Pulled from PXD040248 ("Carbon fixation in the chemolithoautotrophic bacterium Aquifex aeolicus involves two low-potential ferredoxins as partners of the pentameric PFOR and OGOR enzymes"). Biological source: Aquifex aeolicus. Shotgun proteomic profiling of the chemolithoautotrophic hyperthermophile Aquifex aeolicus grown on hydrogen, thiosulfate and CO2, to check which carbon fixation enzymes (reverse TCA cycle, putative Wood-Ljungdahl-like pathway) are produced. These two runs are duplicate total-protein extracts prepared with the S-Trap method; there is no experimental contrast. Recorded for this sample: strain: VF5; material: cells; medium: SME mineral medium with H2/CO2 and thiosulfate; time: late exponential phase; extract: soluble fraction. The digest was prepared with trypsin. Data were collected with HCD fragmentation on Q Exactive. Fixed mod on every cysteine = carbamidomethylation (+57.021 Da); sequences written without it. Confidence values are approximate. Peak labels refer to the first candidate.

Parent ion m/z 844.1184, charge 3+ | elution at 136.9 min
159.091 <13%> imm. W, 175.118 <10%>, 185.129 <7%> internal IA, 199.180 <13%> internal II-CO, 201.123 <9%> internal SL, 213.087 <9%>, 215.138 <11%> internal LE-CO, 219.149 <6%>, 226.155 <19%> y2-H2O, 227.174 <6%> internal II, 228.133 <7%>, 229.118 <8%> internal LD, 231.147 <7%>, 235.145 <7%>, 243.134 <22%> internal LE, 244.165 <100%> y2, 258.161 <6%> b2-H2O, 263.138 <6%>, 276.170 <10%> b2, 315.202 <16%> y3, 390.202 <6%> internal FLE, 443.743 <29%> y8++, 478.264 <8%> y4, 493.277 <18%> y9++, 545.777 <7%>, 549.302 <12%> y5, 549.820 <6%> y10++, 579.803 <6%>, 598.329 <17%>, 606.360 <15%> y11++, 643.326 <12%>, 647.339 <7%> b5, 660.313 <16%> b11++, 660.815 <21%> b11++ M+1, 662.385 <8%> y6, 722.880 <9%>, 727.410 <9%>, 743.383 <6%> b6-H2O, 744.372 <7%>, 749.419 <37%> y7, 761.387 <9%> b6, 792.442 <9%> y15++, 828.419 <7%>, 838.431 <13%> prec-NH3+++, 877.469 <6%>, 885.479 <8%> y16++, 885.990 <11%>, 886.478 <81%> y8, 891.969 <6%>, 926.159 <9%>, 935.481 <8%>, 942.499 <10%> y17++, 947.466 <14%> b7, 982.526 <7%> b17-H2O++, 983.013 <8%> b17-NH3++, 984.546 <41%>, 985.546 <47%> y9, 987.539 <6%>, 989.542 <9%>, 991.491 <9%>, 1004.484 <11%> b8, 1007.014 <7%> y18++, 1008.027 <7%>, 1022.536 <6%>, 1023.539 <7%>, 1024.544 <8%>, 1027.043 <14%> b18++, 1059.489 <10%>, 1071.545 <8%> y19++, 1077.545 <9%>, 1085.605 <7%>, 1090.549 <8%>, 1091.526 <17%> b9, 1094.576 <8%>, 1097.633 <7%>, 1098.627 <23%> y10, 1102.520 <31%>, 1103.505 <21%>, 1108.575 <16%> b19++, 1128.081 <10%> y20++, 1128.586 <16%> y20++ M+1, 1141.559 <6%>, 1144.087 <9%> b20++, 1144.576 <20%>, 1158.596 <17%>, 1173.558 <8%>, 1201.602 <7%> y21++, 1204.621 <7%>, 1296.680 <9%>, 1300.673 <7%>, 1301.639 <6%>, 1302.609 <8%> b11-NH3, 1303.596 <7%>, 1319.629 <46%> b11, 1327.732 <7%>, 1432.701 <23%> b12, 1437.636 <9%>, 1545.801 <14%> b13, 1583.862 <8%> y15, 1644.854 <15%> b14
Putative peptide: KFLEENWGSLDIIVHSIAYAPK (almost certain, 99%)
Formula: C119H180N28O33 | Calculated monoisotopic mass: 2529.3268 Da | Precursor mass error: +2.6 ppm | Intensity explained: 66% | Backbone bonds with an ion: 19 of 21 | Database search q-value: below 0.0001 | Protein match: Enoyl-[acyl-carrier-protein] reductase [NADH] FabI (fabI, O67505) | Position in protein: 76-97 | Order not shown by the fragments: L10-D11, P21-K22